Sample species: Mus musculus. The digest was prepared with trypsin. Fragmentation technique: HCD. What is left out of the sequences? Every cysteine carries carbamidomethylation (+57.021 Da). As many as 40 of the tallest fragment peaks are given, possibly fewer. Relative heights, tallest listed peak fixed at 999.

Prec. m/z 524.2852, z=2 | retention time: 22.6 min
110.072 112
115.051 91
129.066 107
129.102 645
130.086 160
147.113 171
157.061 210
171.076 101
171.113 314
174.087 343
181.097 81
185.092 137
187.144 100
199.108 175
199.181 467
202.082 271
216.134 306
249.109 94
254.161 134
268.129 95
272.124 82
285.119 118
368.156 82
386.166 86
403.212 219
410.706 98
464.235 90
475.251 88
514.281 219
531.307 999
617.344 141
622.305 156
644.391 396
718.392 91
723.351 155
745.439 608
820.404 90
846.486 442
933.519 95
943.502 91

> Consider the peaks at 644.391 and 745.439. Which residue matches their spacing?
The difference is 101.048, which corresponds to threonine (T), residue mass 101.048.

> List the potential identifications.
NSTTLPRMK - 99%

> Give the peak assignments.
y1-H2O	129.102
y1-NH3	130.086
y1	147.113
a2	174.087
b2	202.082
internal-PR	254.161
b3-H2O	285.119
b4-H2O	386.166
y4-NH3	514.281
y4	531.307
y5	644.391
y6	745.439
y7	846.486
y8	933.519

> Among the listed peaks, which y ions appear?
y1, y4, y5, y6, y7 and y8.

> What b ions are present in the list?
b2.

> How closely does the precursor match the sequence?
+1.5 ppm, based on a calculated m/z of 524.2844.

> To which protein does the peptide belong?
Vasodilator-stimulated phosphoprotein (Vasp, P70460), residues 308 to 316.